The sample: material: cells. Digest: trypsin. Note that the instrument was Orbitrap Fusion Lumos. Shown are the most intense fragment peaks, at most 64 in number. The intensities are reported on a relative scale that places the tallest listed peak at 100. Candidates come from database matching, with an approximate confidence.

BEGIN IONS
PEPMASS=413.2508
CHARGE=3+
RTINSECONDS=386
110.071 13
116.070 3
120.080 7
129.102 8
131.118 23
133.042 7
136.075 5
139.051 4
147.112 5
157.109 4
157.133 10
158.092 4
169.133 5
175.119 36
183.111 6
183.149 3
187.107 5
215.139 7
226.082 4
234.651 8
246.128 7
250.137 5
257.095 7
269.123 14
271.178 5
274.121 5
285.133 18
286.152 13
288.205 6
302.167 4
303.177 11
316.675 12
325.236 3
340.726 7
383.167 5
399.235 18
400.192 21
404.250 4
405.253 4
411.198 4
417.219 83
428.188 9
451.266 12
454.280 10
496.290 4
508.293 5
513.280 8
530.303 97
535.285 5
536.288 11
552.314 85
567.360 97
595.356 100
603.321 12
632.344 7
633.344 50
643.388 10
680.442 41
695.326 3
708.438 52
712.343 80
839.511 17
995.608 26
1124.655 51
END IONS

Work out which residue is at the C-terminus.
R, that is, arginine.

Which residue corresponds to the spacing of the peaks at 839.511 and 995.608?
The difference is 156.097, which corresponds to arginine (R), residue mass 156.101.

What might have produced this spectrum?
LERPVILNQR, 99%

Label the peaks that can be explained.
157.109 y1-H2O, 158.092 y1-NH3, 175.119 y1, 215.139 a2, 286.152 y2-NH3, 303.177 y2, 399.235 b3, 400.192 y3-NH3, 417.219 y3, 496.290 b4, 513.280 y4-NH3, 530.303 y4, 567.360 a5, 595.356 b5, 643.388 y5, 680.442 a6, 708.438 b6, 839.511 y7, 995.608 y8, 1124.655 y9

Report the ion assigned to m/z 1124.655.
The ion y9 gives the peak at m/z 1124.655; it corresponds to the last 9 residues (ERPVILNQR), charge 1+.